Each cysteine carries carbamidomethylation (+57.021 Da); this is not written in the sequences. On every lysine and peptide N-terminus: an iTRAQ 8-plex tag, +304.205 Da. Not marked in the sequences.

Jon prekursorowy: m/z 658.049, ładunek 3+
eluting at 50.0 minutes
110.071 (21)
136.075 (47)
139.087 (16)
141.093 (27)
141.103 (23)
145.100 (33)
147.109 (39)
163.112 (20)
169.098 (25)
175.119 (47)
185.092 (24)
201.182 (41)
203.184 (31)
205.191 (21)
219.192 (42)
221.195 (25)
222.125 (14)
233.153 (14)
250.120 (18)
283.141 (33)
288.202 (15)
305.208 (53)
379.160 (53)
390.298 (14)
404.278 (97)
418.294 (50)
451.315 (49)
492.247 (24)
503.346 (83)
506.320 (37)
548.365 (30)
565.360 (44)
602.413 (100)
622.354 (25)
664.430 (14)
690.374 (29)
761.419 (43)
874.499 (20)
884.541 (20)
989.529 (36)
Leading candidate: VVVPANVDIATTEALR
Assignment confidence: 99%
Modified residues: only the fixed ones; Elemental formula: C80[13C]7H150N23[15N]O27; Intensity explained: 37%; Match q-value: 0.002
Labelled peaks:
mz,ion
602.413,b3
404.278,b1
503.346,b2
175.119,y1
761.419,y7
989.529,y9
283.141,internal PAN
690.374,y6
874.499,y8
884.541,b6
288.202,y2

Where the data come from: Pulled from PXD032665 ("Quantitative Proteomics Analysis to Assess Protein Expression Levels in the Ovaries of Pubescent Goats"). The specimen is from Capra hircus. Sample details: strain: Anhui white goat; material: ovary; itraq mix: prepubertal and pubertal ovaries. Peptides were generated by digestion with trypsin. Instrument used: Q Exactive HF.